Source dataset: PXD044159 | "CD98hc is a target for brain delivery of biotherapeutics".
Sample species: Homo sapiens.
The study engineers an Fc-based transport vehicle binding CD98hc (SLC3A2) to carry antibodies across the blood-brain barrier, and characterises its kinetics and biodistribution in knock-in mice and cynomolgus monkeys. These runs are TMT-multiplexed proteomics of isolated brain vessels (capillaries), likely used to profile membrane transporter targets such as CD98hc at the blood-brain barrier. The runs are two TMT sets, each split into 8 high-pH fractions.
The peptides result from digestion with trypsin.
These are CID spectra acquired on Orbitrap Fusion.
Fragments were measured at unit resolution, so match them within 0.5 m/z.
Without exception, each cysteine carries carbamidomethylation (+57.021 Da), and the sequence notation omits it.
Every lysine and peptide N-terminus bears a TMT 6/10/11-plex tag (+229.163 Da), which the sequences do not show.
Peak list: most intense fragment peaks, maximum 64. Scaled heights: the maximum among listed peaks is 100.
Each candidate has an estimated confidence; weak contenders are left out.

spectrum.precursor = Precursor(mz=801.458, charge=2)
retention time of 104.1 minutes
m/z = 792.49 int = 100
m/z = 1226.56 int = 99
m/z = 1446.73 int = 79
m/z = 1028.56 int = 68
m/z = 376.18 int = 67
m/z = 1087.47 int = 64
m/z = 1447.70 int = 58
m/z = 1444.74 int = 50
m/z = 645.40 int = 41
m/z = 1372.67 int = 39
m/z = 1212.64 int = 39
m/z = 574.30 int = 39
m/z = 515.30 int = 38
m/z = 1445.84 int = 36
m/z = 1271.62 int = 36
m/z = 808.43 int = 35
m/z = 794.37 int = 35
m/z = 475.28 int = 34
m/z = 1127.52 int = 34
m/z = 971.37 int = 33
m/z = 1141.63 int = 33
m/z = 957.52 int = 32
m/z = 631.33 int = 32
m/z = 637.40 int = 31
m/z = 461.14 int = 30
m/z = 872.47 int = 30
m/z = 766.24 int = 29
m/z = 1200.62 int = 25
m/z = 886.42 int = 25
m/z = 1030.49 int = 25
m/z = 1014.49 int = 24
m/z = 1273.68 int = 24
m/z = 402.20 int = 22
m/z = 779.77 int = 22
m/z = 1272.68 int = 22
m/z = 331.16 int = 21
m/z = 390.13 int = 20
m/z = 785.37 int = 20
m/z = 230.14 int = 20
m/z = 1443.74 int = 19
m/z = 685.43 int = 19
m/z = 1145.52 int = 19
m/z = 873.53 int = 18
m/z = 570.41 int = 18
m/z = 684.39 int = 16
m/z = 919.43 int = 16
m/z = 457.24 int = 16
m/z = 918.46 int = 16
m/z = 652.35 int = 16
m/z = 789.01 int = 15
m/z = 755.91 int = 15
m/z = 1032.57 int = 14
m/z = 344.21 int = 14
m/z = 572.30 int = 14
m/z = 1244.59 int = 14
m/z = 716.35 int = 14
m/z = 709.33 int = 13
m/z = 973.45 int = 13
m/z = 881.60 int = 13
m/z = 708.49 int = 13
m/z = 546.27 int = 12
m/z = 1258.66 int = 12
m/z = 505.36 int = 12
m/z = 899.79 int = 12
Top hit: CALGYYGIVK
Est. probability: 99%
Lower-ranked matches: nothing close
Chemical formula: C69[13C]8H122N14[15N]2O18S | Cleavages seen: 9 of 9 | Protein match: Laminin subunit alpha-2 (LAMA2, P24043) | Position in protein: 1451-1460 | Protein's organism: Homo sapiens
Fragment matches:
376.18 y1
390.13 b1
457.24 y2-H2O
461.14 b2
475.28 y2
515.30 y7++
546.27 a3
570.41 y3-H2O
574.30 b3
631.33 b4
645.40 y4
792.49 prec-H2O++
794.37 b5
808.43 y5
957.52 b6
971.37 y6
1014.49 b7
1028.56 y7
1127.52 b8
1141.63 y8
1212.64 y9
1226.56 b9